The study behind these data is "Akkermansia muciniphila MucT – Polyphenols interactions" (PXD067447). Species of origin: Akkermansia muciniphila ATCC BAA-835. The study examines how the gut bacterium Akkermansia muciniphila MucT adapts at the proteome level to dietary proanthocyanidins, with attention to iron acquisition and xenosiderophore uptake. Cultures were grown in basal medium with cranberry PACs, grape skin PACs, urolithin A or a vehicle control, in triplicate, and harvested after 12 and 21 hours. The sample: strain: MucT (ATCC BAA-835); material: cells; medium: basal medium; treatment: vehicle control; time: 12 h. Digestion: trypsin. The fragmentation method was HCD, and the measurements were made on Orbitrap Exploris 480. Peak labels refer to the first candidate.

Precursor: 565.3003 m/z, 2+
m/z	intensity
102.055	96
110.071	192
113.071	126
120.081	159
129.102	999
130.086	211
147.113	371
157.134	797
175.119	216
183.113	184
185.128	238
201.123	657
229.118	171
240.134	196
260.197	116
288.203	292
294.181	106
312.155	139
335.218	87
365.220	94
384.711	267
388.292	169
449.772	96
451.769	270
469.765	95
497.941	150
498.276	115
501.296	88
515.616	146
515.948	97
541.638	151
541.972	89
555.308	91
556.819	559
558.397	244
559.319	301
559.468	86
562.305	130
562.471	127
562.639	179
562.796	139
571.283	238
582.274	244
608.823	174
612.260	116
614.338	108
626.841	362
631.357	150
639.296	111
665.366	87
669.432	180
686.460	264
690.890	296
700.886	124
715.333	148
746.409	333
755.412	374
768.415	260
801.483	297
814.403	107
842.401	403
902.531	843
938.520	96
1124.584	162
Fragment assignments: 175.119: y1, 288.203: y2, 559.319: y5, 571.283: b5, 842.401: b8, 814.403: a8, 102.055: imm(E)
Candidate: ARDLDAAEIR, probability 0.90
Precursor error: -2.4 ppm | Bond coverage: 3 of 9 | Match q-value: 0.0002 | Taxon: Akkermansia muciniphila | Residues whose order the peaks leave open: A1-D5, A6-E8